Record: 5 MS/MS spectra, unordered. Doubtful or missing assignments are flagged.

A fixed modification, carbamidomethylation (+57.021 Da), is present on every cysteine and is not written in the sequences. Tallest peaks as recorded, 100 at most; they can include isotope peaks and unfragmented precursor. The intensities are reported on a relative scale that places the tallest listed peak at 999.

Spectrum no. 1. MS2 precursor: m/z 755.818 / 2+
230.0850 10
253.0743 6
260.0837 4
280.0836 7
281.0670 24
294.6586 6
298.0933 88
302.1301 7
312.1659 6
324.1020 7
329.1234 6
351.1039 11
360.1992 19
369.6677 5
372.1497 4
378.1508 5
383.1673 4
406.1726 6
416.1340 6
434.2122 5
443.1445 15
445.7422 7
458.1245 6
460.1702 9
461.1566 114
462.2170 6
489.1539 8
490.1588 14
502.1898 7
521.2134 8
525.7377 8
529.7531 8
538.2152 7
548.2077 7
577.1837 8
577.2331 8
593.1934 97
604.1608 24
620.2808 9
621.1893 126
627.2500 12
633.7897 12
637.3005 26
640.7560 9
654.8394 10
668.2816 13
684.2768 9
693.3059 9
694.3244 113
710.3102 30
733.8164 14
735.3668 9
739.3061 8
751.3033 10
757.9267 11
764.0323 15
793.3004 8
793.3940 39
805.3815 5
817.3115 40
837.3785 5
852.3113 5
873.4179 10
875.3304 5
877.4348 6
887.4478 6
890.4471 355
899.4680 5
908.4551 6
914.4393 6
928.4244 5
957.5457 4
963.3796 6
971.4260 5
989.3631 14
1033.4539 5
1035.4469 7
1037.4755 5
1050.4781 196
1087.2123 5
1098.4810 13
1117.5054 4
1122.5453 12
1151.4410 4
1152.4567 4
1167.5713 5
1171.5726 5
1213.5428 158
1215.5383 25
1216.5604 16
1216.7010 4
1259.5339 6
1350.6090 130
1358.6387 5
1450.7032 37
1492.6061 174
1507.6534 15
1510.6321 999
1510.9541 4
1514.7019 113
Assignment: CHYCPVGNYQGR [0.99]
Protein: Cysteine-rich secretory protein 1 (Crisp1, Q03401)
Specificity: one end was not made by the enzyme
What each peak is: 360.1992 -> y3, 637.3005 -> y5, 694.3244 -> y6, 793.3940 -> y7, 890.4471 -> y8, 1050.4781 -> y9, 525.7377 -> y9^2, 1213.5428 -> y10, 1350.6090 -> y11, 298.0933 -> b2, 461.1566 -> b3, 621.1893 -> b4, 817.3115 -> b6, 1151.4410 -> b9, 620.2808 -> y5-NH3, 873.4179 -> y8-NH3, 1033.4539 -> y9-NH3, 280.0836 -> b2-H2O, 443.1445 -> b3-H2O, 593.1934 -> a4, 1510.6321 -> precursor, 324.1020 -> int YC, 406.1726 -> int NYQ

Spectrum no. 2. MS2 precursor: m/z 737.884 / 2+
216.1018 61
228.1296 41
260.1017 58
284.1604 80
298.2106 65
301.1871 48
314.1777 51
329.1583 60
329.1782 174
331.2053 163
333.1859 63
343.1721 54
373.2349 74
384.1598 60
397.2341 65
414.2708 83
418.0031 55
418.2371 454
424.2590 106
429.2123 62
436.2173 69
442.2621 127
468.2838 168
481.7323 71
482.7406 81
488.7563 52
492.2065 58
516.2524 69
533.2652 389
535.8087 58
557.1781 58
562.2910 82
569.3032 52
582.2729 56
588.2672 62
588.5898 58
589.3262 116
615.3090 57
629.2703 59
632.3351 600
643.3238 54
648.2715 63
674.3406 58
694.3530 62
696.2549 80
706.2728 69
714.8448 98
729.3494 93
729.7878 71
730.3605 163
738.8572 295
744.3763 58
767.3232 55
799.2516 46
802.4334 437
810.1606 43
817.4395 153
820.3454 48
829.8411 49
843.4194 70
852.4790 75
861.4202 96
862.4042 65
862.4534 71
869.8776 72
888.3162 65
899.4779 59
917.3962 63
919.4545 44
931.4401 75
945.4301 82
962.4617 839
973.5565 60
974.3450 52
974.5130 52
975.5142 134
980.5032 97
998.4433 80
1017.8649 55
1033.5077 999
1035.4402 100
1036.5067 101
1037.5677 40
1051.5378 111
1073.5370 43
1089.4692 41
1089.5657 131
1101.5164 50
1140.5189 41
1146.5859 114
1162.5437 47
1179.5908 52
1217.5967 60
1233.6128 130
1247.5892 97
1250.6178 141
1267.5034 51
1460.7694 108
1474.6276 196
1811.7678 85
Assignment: SGALLACGIVN(deam)SGVR [0.99]
Protein: 26S proteasome non-ATPase regulatory subunit 2 (Psmd2, Q8VDM4)
What each peak is: 331.2053 -> y3, 418.2371 -> y4, 533.2652 -> y5, 632.3351 -> y6, 802.4334 -> y8, 962.4617 -> y9, 481.7323 -> y9^2, 1033.5077 -> y10, 1146.5859 -> y11, 329.1782 -> b4, 442.2621 -> b5, 730.3605 -> b8, 843.4194 -> b9, 314.1777 -> y3-NH3, 615.3090 -> y6-NH3, 945.4301 -> y9-NH3, 424.2590 -> b5-H2O, 301.1871 -> a4, 414.2708 -> a5, 298.2106 -> int ALL

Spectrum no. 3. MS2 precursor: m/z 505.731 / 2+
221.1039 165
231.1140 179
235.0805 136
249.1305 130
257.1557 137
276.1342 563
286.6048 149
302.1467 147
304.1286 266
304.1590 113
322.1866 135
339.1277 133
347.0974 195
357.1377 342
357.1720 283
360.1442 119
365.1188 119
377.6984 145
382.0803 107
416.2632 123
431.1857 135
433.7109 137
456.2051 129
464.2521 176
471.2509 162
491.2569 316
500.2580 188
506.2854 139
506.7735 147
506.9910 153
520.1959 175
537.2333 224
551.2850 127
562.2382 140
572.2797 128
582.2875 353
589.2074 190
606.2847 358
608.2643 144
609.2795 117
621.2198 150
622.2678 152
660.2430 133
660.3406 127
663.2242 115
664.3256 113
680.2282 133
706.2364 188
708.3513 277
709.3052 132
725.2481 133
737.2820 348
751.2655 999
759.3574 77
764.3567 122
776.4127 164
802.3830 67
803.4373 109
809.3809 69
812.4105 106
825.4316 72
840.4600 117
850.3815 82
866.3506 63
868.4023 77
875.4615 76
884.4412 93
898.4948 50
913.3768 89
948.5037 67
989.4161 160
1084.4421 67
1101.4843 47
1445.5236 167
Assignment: GTYT(-h2o)DCAIK [0.50]; else GT(-h2o)YTDCAIK [0.40]
Localization is not certain.
Protein: Collagen alpha-1(VI) chain (Col6a1, Q04857)
What each peak is, assuming the first: 491.2569 -> y4, 606.2847 -> y5, 520.1959 -> b5, 680.2282 -> b6, 751.2655 -> b7, 304.1286 -> b3-H2O

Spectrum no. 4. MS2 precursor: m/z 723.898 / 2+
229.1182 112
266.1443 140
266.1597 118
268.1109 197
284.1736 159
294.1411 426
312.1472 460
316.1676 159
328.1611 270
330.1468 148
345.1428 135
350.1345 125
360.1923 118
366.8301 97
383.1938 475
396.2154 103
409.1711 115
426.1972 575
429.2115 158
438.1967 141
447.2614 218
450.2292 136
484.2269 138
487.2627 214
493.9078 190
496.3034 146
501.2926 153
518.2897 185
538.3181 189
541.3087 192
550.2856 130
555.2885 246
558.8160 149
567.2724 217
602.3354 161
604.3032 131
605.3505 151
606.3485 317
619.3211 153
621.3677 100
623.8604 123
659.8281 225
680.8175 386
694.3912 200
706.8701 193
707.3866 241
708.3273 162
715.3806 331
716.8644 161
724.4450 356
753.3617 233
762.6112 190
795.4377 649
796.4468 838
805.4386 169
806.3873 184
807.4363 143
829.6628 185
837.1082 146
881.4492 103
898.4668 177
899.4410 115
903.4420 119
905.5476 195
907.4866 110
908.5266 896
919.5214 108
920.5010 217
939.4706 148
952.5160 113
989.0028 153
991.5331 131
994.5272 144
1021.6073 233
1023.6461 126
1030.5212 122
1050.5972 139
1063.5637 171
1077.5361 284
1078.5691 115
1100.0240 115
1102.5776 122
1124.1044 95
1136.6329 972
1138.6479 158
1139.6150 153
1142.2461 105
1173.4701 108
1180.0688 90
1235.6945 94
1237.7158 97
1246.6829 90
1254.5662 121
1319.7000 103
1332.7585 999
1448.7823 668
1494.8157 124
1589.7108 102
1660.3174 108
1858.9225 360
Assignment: NPVDILTYVVWK [0.99]
Protein: L-lactate dehydrogenase C chain (Ldhc, P00342)
Specificity: one end was not made by the enzyme
What each peak is: 694.3912 -> y5, 795.4377 -> y6, 908.5266 -> y7, 1021.6073 -> y8, 1136.6329 -> y9, 1235.6945 -> y10, 1332.7585 -> y11, 426.1972 -> b4, 316.1676 -> y2-NH3, 294.1411 -> b3-NH3, 409.1711 -> b4-NH3, 898.4668 -> b8-H2O, 899.4410 -> b8-NH3

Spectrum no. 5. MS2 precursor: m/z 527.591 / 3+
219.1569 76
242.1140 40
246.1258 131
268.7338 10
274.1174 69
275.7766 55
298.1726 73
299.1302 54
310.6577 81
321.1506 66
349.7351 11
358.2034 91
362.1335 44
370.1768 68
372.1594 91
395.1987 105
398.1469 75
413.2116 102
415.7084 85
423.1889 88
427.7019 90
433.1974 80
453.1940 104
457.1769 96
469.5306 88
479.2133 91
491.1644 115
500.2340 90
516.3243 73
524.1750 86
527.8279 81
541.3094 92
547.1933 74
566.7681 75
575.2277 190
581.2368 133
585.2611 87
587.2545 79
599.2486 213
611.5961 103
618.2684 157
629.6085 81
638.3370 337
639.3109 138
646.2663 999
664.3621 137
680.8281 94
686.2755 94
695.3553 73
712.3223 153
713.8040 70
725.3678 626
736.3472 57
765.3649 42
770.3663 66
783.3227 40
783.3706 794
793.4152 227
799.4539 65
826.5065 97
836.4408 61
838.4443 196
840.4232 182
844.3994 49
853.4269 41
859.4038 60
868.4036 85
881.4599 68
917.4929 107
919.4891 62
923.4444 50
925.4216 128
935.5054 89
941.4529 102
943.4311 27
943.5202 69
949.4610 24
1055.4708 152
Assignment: M(ox)MLS(-h2o)GGAPLSPQTHR [0.25]; else MM(ox)LS(-h2o)GGAPLSPQTHR [0.10]
Localization is not certain.
What each peak is, assuming the first: 638.3370 -> y5, 725.3678 -> y6, 838.4443 -> y7, 935.5054 -> y8, 575.2277 -> b6, 646.2663 -> b7, 943.4311 -> b10, 917.4929 -> y8-H2O, 925.4216 -> b10-H2O, 618.2684 -> a7, 298.1726 -> int PLS

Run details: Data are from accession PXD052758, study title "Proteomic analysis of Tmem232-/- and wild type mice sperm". Sample organism: Mus musculus. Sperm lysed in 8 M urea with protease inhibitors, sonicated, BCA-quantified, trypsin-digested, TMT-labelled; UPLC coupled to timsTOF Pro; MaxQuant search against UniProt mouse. The protease used was trypsin. Spectra were acquired on timsTOF Pro. Multiply charged fragments may be listed at their singly charged m/z, since the data were charge-deconvoluted.